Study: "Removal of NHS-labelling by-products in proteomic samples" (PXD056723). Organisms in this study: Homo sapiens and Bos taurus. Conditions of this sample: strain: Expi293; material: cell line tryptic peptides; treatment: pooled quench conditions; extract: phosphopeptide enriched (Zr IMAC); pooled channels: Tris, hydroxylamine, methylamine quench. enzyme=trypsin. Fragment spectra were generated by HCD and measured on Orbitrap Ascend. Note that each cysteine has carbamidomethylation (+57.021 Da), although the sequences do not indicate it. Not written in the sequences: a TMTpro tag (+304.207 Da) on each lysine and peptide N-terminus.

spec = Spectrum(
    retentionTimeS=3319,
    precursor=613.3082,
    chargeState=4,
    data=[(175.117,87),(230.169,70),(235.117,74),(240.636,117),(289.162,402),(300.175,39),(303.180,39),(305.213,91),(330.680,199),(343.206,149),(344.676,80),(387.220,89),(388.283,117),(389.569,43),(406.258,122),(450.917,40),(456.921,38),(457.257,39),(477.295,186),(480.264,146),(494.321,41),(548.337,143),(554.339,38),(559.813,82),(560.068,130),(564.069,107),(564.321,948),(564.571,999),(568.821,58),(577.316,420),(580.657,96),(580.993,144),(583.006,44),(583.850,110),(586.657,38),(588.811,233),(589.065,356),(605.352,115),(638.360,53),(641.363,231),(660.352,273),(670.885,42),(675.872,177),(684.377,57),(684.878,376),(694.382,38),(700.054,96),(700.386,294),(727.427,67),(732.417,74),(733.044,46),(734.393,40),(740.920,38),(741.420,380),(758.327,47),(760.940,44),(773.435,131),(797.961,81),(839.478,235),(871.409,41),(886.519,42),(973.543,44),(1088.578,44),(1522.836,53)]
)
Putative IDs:
1. TAQEKDSLIT(+79.97)PHVS(+79.97)R | 99%
Mods: phosphorylation on T10 and phosphorylation on S14
Precursor mass error: -9.3 ppm
Intensity explained: 46%
Bonds covered: 10 of 14
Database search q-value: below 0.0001
Observed mass: 2449.204 Da
Ions assigned:
175.12 y1
406.26 b1
477.30 b2
605.35 b3
734.39 b4
583.85 b5^2+
641.36 b6^2+
684.88 b7^2+
741.42 b8^2+
797.96 b9^2+
343.21 y3-H3PO4
480.26 y4-H3PO4
240.64 y4-H3PO4^2+
577.32 y5-H3PO4
289.16 y5-H3PO4^2+
758.33 y6-H3PO4
871.41 y7-H3PO4
675.87 b7-H2O^2+
732.42 b8-H2O^2+
839.48 b10-H3PO4^2+
588.81 precursor-H3PO4^4+
235.12 internal PH
305.21 intact tag
589.07 precursor-H3PO4^4+ iso1